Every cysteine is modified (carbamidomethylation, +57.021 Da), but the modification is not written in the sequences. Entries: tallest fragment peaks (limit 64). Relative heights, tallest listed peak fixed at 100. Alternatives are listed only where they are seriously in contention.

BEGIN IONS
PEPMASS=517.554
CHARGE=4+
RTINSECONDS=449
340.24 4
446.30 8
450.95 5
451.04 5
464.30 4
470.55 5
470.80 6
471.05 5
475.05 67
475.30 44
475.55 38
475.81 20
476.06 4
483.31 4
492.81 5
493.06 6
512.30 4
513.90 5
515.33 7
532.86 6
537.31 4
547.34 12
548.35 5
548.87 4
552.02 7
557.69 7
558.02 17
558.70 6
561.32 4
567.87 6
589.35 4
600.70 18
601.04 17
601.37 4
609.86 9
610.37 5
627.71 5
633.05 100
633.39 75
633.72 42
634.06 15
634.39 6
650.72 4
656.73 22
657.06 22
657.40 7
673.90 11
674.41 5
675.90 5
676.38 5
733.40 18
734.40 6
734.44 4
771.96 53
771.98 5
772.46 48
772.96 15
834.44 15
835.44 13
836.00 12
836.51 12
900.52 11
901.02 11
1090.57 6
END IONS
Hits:
1. VAPEKPVKKQKTGETSRAL (high)
Formula: C90H159N27O28; Intensity explained: 35%; From protein: Activated RNA polymerase II transcriptional coactivator p15 (SUB1, P53999); Observed mass: 2066.187 Da; Specificity: one end was not made by the enzyme; Residues whose order the peaks leave open: P6-V7, Q10-K11, S16-L19
Assigned peaks: 446.30 y4 | 547.34 y5 | 548.35 y5 13C | 558.02 y15^3+ | 600.70 y16^3+ or y11-H2O^2+ | 609.86 y11^2+ | 633.05 y17^3+ | 656.73 y18^3+ | 673.90 y12^2+ | 676.38 y6 | 733.40 y7 | 734.40 y7 13C | 771.96 y14^2+ | 834.44 y8 | 836.00 y15^2+ | 900.52 y16^2+ | 1090.57 y10

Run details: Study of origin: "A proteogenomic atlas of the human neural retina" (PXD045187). Source species: Homo sapiens. Conditions of this sample: material: neural retina; clinical group: healthy (no visual impairment). The protease used was chymotrypsin. The instrument was timsTOF Pro 2. Fragment tolerance: 0.5 m/z.